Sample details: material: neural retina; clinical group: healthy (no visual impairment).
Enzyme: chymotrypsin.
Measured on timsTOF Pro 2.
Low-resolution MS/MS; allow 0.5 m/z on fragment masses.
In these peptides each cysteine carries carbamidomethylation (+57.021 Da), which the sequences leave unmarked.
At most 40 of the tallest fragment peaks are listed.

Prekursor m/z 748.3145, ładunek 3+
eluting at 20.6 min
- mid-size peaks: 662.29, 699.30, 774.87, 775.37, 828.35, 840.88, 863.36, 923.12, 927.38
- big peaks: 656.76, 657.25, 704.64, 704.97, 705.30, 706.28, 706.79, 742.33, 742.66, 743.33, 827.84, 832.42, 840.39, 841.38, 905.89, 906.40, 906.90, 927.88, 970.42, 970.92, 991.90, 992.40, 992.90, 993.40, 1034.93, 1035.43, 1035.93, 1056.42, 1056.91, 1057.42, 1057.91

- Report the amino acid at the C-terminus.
  L/I (leucine or isoleucine).

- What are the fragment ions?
  832.42 (y7), 774.87 (y13++), 840.39 (y14++), 905.89 (y15++), 970.42 (y16++), 1034.93 (y17++), 656.76 (b11++), 827.84 (b14++), 863.36 (b15++), 927.88 (b16++), 992.40 (b17++), 1056.91 (b18++), 742.66 (p-H2O+++)

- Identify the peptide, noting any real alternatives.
  SSEEMMRECGDVSRAQEEL
Assignment confidence: 99%
Close rivals: none in contention

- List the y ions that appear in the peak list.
  y7, y13, y14, y15, y16 and y17.

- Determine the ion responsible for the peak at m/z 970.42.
  m/z 970.42 is assigned as y16++, that is, the last 16 residues (EMMRECGDVSRAQEEL), charge 2+.

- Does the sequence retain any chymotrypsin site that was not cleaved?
  No site was missed.